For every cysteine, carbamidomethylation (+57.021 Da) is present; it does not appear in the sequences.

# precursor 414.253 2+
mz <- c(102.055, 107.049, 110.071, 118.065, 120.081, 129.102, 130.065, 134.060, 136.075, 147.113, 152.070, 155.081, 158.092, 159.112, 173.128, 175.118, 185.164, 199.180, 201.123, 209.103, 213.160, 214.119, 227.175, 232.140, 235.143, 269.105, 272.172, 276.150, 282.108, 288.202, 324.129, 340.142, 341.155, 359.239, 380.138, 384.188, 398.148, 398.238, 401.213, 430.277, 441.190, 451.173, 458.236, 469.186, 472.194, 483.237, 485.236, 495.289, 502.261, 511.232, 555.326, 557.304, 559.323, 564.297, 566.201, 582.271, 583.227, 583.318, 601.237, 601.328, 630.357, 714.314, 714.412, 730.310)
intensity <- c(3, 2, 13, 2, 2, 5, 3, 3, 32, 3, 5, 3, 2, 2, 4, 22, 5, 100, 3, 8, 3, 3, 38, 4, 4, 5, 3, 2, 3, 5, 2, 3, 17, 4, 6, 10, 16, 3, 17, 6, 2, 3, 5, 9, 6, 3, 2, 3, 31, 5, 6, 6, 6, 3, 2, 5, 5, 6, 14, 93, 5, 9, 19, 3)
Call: ILVTPER
ID confidence: confident
Mods: none
Intensity explained: 57%
Bond coverage: 5 of 6
Observed mass: 826.491 Da
Order taken from the database: P5-E6
Annotation: {"175.12": "y1", "401.21": "y3", "502.26": "y4", "601.33": "y5", "714.41": "y6", "227.18": "b2", "158.09": "y1-NH3", "384.19": "y3-NH3", "485.24": "y4-NH3", "583.32": "y5-H2O", "199.18": "a2", "173.13": "VT-CO internal", "185.16": "LV-CO internal", "201.12": "VT internal", "213.16": "LV internal", "102.06": "E immonium"}

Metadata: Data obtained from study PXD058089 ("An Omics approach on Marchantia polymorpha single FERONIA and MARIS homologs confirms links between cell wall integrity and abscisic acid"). The sample was taken from Marchantia polymorpha. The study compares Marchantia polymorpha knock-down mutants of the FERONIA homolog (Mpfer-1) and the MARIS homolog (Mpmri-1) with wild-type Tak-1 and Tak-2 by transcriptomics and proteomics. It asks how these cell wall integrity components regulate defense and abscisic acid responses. Recorded for this sample: run type: fraction series; material: thallus with rhizoids; pooled conditions: Tak-1, Tak-2, Mpfer-1, Mpmri-1; extract: strong cation exchange fractionation; fraction: SCX fraction 7. Protease: trypsin. Acquisition: HCD on Q Exactive Plus.